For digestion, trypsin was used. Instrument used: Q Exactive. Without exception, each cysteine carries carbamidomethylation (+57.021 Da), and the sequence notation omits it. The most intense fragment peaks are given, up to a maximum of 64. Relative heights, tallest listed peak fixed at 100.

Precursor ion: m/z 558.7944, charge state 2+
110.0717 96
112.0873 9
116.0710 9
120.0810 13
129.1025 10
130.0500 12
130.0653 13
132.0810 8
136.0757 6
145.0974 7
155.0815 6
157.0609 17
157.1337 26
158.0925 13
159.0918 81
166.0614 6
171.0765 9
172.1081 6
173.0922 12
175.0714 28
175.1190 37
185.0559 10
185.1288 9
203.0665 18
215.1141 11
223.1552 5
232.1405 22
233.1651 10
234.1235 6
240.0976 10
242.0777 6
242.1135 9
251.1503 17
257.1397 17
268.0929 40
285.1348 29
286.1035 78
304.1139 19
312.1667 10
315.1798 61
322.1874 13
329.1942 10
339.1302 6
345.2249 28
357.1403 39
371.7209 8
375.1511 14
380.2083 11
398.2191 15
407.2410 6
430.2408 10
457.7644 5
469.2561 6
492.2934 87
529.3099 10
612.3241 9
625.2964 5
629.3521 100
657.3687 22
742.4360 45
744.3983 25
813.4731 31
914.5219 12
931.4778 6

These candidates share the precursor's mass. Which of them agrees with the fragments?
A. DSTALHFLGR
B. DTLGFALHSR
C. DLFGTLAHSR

A. Per candidate, the matched b and y ions number 16 for A, 1 for B and 1 for C.

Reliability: 0.99
Annotation: immonium H = 110.0717, immonium R-NH3 = 112.0873, immonium F = 120.0810, int TA-CO = 145.0974, int TA-H2O = 155.0815, y1-NH3 = 158.0925, int TA = 173.0922, a2 = 175.0714, y1 = 175.1190, b2-H2O = 185.0559, b2 = 203.0665, y2-NH3 = 215.1141, int LH-CO = 223.1552, y2 = 232.1405, int LH = 251.1503, int HF-CO = 257.1397, int HF = 285.1348, b3-H2O = 286.1035, b3 = 304.1139, y5²⁺ = 315.1798, int ALH = 322.1874, y3 = 345.2249, b4-H2O = 357.1403, y6²⁺ = 371.7209, b4 = 375.1511, int LHF = 398.2191, y7²⁺ = 407.2410, y8²⁺ = 457.7644, int ALHF = 469.2561, y4 = 492.2934, y5-NH3 = 612.3241, b6 = 625.2964, y5 = 629.3521, y6 = 742.4360, y7 = 813.4731, y8 = 914.5219
Likely interfering peptide: ALWSGAVTPGR (2+, m/z 557.80): b2 = 185.1288, y3 = 329.1942, y4 = 430.2408, y5 = 529.3099, y7 = 657.3687, y8 = 744.3983